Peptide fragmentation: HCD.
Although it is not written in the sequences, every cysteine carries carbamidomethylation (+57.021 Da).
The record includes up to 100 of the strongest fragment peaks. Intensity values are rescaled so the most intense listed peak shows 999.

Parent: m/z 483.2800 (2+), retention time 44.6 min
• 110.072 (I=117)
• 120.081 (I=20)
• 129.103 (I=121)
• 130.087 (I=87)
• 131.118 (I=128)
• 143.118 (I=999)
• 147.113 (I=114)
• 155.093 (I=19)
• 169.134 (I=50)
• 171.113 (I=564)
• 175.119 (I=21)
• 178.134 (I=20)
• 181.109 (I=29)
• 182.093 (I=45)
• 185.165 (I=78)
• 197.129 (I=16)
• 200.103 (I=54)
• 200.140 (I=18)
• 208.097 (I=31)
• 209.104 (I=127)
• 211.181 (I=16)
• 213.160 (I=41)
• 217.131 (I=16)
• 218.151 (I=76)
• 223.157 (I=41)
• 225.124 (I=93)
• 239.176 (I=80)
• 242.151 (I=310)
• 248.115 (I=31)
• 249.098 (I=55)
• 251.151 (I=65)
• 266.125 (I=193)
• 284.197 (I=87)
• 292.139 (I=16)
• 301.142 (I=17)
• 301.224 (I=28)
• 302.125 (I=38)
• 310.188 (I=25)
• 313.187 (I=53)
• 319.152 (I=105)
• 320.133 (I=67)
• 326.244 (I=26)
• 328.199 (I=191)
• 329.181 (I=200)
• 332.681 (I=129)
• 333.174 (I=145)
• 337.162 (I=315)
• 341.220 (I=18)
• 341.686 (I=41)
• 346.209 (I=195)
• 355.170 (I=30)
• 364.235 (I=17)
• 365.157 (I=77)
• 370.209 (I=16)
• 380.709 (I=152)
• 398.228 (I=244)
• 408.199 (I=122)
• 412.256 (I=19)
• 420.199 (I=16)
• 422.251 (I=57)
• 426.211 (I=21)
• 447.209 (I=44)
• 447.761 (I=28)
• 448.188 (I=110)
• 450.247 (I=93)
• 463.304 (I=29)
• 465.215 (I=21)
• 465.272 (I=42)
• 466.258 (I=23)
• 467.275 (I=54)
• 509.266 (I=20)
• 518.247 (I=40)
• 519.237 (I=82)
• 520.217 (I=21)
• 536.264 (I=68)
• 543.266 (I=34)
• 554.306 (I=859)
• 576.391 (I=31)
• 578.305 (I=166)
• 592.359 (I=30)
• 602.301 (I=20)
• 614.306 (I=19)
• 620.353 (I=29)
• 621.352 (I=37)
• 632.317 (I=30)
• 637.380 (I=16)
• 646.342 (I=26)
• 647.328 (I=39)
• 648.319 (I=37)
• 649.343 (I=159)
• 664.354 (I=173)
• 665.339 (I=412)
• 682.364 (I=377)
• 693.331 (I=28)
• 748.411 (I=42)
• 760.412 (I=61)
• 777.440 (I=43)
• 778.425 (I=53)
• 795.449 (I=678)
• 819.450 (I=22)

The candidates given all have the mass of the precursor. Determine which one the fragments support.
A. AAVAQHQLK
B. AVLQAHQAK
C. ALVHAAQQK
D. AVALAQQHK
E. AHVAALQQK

The answer is AVLQAHQAK, option B.

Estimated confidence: high, 99%
Labelled peaks:
- a2, 143.118
- y5, 554.306
- y7, 795.449
- b2, 171.113
- y6-NH3, 665.339
- y6, 682.364
- QAH internal, 337.162
- LQ internal, 242.151
- y7++, 398.228
- y3-NH3, 329.181
- y3, 346.209
- HQ internal, 266.125
- y3-H2O, 328.199
- y6-NH3++, 333.174
- AH internal, 209.104
- AHQA internal, 408.199
- y1-H2O, 129.103
- Imm-H, 110.072
- y1, 147.113
- LQAH internal, 450.247
- b3, 284.197
- y1-NH3, 130.087
- VL-CO internal, 185.165
- y2, 218.151
- QA internal, 200.103
- LQA internal, 313.187
- y7-NH3, 778.425
- b7, 748.411
- VL internal, 213.160
- y6++, 341.686
- a6, 592.359
- AH-CO internal, 181.109
- b6, 620.353
- y8++, 447.761
- b8, 819.450
- b4, 412.256
- y2-H2O, 200.140
- VLQ internal, 341.220